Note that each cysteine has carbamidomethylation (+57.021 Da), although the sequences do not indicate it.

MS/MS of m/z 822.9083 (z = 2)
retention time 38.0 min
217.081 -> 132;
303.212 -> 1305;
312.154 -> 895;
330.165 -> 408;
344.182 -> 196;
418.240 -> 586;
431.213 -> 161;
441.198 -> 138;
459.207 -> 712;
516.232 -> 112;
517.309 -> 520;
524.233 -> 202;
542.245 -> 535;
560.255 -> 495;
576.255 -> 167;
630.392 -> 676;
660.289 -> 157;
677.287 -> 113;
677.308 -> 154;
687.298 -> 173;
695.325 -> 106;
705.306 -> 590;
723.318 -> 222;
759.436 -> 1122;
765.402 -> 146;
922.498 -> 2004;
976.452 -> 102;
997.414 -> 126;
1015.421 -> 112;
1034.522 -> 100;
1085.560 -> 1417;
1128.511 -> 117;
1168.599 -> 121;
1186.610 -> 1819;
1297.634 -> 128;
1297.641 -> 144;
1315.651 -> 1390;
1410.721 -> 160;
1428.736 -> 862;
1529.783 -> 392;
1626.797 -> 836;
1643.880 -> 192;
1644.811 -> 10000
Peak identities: 303.212 -> y2 +KR; 418.240 -> y3 +D; 517.309 -> y4 +V; 630.392 -> y5 +L; 759.436 -> y6 +E; 922.498 -> y7 +Y; 1085.560 -> y8 +Y; 1186.610 -> y9 +T; 1315.651 -> y10 +E; 1428.736 -> y11 +I; 1529.783 -> y12 +T; 217.081 -> b2 +DT; 330.165 -> b3 +I; 459.207 -> b4 +E; 560.255 -> b5 +T; 723.318 -> b6 +Y; 1015.421 -> b8 +YE; 1128.511 -> b9 +L; 1168.599 -> y9-H2O; 1297.641 -> y10-H2O; 1410.721 -> y11-H2O; 312.154 -> b3-H2O; 441.198 -> b4-H2O; 542.245 -> b5-H2O; 705.306 -> b6-H2O; 997.414 -> b8-H2O; 431.213 -> a4; 695.325 -> a6; 1644.811 -> parent; 344.182 -> int. TIE
Call: DTIETYYELVDKR, probability 0.99
Precursor mass error: -1.3 ppm; Bond coverage: 11 of 12; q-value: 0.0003; Protein match: 4-hydroxyphenylpyruvate dioxygenase (CCNA_02616, A0A0H3CB33); Position in protein: 266-278; Organism: Caulobacter vibrioides; Precursor neutral mass: 1643.802 Da; Specificity: one end was not made by the enzyme

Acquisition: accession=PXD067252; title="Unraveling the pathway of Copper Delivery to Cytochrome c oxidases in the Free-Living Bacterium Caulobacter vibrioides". The sample is from Caulobacter vibrioides NA1000. Sample conditions: strain: NA1000; material: whole cells. Peptides were generated by digestion with trypsin. Run on timsTOF Pro.